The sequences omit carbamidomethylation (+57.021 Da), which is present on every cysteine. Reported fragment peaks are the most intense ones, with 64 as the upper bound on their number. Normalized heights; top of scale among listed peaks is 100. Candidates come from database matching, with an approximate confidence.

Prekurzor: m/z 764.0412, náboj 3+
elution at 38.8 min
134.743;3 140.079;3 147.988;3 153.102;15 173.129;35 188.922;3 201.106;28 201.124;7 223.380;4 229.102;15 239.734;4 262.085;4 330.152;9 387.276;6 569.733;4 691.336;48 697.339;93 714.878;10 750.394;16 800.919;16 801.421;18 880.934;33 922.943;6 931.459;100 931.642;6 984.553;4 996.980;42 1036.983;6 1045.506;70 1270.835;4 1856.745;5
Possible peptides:
* SLPMTCTACQRPVASQDVLR - very likely, 90%
Explained intensity: 83%
Neutral mass: 2289.102 Da
Fragment ions:
134.743;3(?) 140.079;3(?) 147.988;3(?) 153.102;15(?) 173.129;35(a2) 188.922;3(?) 201.106;28(int. PM-CO) 201.124;7(b2) 223.380;4(?) 229.102;15(int. PM) 239.734;4(?) 262.085;4(int. TC) 330.152;9(int. PMT) 387.276;6(y3) 569.733;4(?) 691.336;48(?) 697.339;93(y18^3+) 714.878;10(y12^2+) 750.394;16(y13^2+) 800.919;16(y14^2+) 801.421;18(y14^2+ iso1) 880.934;33(y15^2+) 922.943;6(y16-NH3^2+) 931.459;100(y16^2+) 931.642;6(?) 984.553;4(y9) 996.980;42(y17^2+) 1036.983;6(?) 1045.506;70(y18^2+) 1270.835;4(?) 1856.745;5(?)

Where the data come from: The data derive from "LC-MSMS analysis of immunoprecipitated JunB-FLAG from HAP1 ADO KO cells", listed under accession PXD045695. Sample organism: Homo sapiens. Conditions of this sample: strain: HAP1; material: cells; genotype: ADO knockout, transfected with JUNB-FLAG plasmid; health: chronic myelogenous leukemia derived cell line; treatment: non-targeting control siRNA; dose: 25 nM siRNA; medium: IMDM; extract: JUNB-FLAG immunoprecipitation (Flag-Trap), Arg-C digest. Fragment spectra were generated by HCD and measured on Orbitrap Eclipse.